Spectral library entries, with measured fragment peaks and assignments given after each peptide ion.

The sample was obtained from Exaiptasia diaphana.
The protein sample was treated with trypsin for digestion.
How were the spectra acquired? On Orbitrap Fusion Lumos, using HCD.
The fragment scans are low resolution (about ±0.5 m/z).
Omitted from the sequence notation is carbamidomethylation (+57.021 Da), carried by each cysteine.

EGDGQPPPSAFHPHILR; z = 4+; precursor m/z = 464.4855
120.12	52	immonium F
129.16	65	?
136.12	47	?
169.13	22	b2-H2O
175.16	36	y1
177.21	70	?
235.26	23	?
237.16	23	?
284.14	29	b3-H2O
288.29	33	y2
295.24	24	?
318.40	30	y5^2
340.22	53	?
341.13	30	?
358.22	20	?
402.29	22	?
424.48	27	b9-H2O^2
425.20	36	?
443.12	20	?
451.23	20	?
456.55	26	?
460.36	19	?
469.22	22	?
487.23	24	b5
539.54	33	y9^2
540.38	25	?
545.38	21	?
547.53	20	?
562.37	100	?
575.36	31	?
579.91	20	?
587.80	63	y10^2
588.48	66	?
599.36	28	?
635.51	93	y5
636.57	100	y11^2
637.48	34	?
725.39	63	?
772.51	24	y6
773.52	24	?
ID confidence: secure

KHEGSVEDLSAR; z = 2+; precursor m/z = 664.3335
110.25	8	immonium H
129.23	36	?
130.20	7	?
136.14	7	?
147.09	6	?
175.15	11	y1
231.14	41	?
232.18	6	?
239.22	7	?
240.23	7	?
249.18	10	b2-NH3
266.22	19	b2
267.13	24	?
377.27	12	b3-H2O
395.29	9	b3
446.35	30	y4
447.37	6	y4 iso1
561.37	10	y5
582.51	8	?
591.56	15	y11-H2O^2
600.35	91	y11^2
600.96	66	?
605.46	9	?
612.51	12	?
646.62	8	?
647.36	7	?
655.30	23	p-H2O^2
656.05	24	?
690.40	9	y6
754.36	6	?
789.46	9	y7
876.57	8	y8
882.47	8	b8
933.55	77	y9
934.60	30	y9 iso1
1044.60	11	y10-H2O
1062.62	100	y10
1063.60	45	y10 iso1
1199.64	14	y11
1200.68	8	y11 iso1
ID confidence: secure

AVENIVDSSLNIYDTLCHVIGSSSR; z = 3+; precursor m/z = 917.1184
120.12	43	?
129.09	69	?
130.07	36	?
136.05	38	immonium Y
143.14	87	a2
171.13	60	b2
200.20	41	?
213.09	48	?
229.10	39	?
244.12	67	?
258.20	39	?
346.17	37	?
414.27	43	b4
482.29	38	?
493.21	61	y5
510.31	39	?
527.33	58	b5
606.47	58	y6
656.34	37	?
705.40	62	y7
706.48	38	?
748.13	58	y13^2
819.01	38	?
842.46	35	y8
910.54	70	?
911.52	40	?
962.37	36	?
1002.45	51	y9
1003.39	40	y9 iso1
1004.66	44	?
1005.64	45	?
1015.50	92	?
1016.49	38	?
1023.57	35	?
1062.74	100	y19^2
1103.37	41	?
1104.26	42	?
1112.25	83	y20^2
1113.28	39	?
1216.71	43	y11
ID confidence: secure

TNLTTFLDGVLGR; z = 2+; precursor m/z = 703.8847
120.10	72	immonium F
129.17	54	?
130.11	24	?
136.12	62	?
159.10	22	?
175.16	33	y1
185.17	29	?
187.15	34	?
199.24	45	?
200.15	21	?
201.14	41	?
215.23	28	y2-NH3
216.20	100	b2
217.22	22	?
227.16	33	?
229.16	32	?
244.17	27	?
283.13	24	?
329.28	28	b3
342.25	26	?
472.33	23	?
501.37	60	y5
502.36	29	?
616.39	38	y6
617.36	26	?
640.39	32	?
682.42	26	?
686.39	33	?
687.41	26	?
706.50	21	?
729.46	44	y7
730.42	25	y7 iso1
874.55	22	?
876.51	58	y8
877.53	36	y8 iso1
941.76	24	?
977.60	67	y9
978.54	47	y9 iso1
1078.63	70	y10
1079.63	53	y10 iso1
ID confidence: secure

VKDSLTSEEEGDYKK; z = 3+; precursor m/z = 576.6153
120.16	11	?
129.18	100	y1-H2O
130.12	20	?
136.12	21	immonium Y
147.16	13	y1
175.09	16	?
209.12	12	?
244.24	12	?
298.14	13	?
426.06	13	?
431.44	11	?
438.33	26	y3
472.31	12	?
510.33	11	?
524.18	23	?
524.81	17	?
535.87	19	?
538.19	13	?
541.59	16	?
542.46	11	?
543.64	18	?
544.37	13	?
559.10	13	?
567.96	11	?
594.04	12	?
597.45	15	?
610.46	25	y5
683.57	13	?
733.44	12	?
739.45	32	y6
740.45	14	y6 iso1
751.10	28	y13^2
786.44	11	?
814.92	17	y14^2
815.78	12	?
868.45	24	y7
869.52	19	?
1084.55	18	y9
1085.54	16	?
1185.60	17	y10
ID confidence: secure